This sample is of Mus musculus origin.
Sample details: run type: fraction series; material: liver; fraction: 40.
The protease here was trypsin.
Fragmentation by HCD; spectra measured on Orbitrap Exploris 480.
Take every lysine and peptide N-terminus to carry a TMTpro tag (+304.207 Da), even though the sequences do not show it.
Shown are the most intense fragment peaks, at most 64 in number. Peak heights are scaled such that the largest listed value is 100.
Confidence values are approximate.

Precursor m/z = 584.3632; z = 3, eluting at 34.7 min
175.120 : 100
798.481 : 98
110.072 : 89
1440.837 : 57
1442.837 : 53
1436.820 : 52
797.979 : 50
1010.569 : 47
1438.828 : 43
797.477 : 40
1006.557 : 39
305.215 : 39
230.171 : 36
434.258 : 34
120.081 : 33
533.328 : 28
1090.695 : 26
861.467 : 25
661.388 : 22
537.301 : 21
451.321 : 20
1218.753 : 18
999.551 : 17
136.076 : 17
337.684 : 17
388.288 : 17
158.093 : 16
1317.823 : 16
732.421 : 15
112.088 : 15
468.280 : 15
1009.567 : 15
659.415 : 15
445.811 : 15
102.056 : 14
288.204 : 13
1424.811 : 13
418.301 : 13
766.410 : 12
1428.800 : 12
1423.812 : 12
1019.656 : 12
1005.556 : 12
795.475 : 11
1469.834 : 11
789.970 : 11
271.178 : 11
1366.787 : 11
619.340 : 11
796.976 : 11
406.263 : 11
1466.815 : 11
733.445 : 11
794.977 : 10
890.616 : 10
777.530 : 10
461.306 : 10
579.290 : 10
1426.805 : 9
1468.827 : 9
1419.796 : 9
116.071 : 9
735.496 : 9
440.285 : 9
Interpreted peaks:
175.120  y1 +R
288.204  y2 +L
777.530  y4 +GK
890.616  y5 +I
445.811  y5++
1019.656  y6 +E
1090.695  y7 +A
1218.753  y8 +Q
1317.823  y9 +V
659.415  y9++
434.258  b1 +E
533.328  b2 +V
661.388  b3 +Q
732.421  b4 +A
861.467  b5 +E
158.093  y1-NH3
271.178  y2-NH3
406.263  a1
102.056  imm(E)
112.088  imm(R-NH3)
305.215  intact tag
Rank 1: EVQAEIGKLR
Posterior probability: 0.99
Mods: only the fixed ones | Molecular formula: C65[13C]14H137N17[15N]4O22 | Calculated mass: 1750.0598 Da | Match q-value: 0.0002 | Source protein: E3 ubiquitin-protein ligase BRE1B (Rnf40, Q3U319) | Measured neutral mass: 1750.068 Da